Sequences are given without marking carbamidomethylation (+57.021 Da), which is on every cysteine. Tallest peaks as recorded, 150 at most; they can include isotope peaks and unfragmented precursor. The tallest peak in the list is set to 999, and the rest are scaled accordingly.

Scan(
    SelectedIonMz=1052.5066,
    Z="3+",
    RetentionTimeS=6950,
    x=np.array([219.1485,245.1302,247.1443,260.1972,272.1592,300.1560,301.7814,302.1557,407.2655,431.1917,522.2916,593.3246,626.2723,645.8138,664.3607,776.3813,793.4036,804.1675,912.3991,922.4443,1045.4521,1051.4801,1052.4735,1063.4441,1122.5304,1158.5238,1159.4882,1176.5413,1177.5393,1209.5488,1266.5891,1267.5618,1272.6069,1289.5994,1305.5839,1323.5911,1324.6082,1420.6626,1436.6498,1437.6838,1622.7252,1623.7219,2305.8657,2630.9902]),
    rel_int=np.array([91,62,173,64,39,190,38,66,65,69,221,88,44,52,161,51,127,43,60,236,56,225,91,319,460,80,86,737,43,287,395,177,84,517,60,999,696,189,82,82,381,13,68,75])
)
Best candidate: VFLEDGETDGIIMIGEIGGSAEEEAADFLK
Confidence in the match: almost certain, 99%
Other candidates: nothing close
Modified residues: none; Molecular formula: C138H215N31O51S; Monoisotopic mass: 3154.4904 Da; Cleavages seen: 17 of 29; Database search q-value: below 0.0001; Taxon: Sordaria macrospora; Order not shown by the fragments: V1-F2, L3-G10, G15-I17, A21-E22, L29-K30
Fragment assignments: 260.1972 = y2; 407.2655 = y3; 522.2916 = y4; 593.3246 = y5; 664.3607 = y6; 793.4036 = y7; 922.4443 = y8; 1122.5304 = y10; 1209.5488 = y11; 1266.5891 = y12; 1323.5911 = y13; 1622.7252 = y16; 247.1443 = b2; 1063.4441 = b10; 1176.5413 = b11; 1289.5994 = b12; 1420.6626 = b13; 776.3813 = y7-17; 1305.5839 = y13-18; 1045.4521 = b10-18; 1158.5238 = b11-18; 219.1485 = a2; 245.1302 = internal IM; 300.1560 = internal IGE; 431.1917 = internal MIGE; 1177.5393 = b11 M+1; 1623.7219 = y16 M+1

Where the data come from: Source species: Sordaria macrospora. Peptides were generated by digestion with trypsin.